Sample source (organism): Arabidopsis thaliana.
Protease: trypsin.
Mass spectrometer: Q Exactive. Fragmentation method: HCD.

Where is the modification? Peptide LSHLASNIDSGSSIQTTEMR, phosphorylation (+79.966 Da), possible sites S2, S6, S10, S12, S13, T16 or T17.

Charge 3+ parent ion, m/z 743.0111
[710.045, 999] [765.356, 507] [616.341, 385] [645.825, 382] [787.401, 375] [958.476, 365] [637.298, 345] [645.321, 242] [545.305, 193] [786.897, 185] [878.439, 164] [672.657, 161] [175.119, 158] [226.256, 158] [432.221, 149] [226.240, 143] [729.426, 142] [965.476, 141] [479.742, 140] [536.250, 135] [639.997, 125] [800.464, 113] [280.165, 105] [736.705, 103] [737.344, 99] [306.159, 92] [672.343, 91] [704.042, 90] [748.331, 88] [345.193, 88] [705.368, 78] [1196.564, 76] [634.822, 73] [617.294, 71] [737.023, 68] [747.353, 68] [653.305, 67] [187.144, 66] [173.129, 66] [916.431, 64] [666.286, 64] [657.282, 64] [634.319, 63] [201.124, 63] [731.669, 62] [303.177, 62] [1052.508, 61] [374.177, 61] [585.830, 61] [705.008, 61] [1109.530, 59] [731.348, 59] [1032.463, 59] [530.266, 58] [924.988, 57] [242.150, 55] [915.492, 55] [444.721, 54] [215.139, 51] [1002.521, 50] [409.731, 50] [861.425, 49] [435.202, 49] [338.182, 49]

Looking at b2 at 201.124 and b3 at 338.182, the match is with S6, not with S2. The ions b8 at 916.431 and y11 at 1196.564 fit S6 and not S10. The ion evidence from b8 at 916.431, y9 at 1052.508 and y11 at 1196.564 matches a modified S6 and not a modification on S12. The modification is located at S6, i.e. LSHLAS[Phospho]NIDSGSSIQTTEMR.

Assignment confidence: 95%
Peak identities:
ion	m/z
y1 +R	175.119
y2 +M	306.159
y3 +E	435.202
y4 +T	536.250
y5 +T	637.298
y6 +Q	765.356
y7 +I	878.439
y8 +S	965.476
y9 +S	1052.508
y10 +G	1109.530
y11 +S	1196.564
b2 +LS	201.124
b3 +H	338.182
b8	916.431
y6-H2O	747.353
y6-NH3	748.331
y6-H2O++	374.177
b7-H3PO4	705.368
b8-H3PO4++	409.731
b13-H2O++	666.286
a2	173.129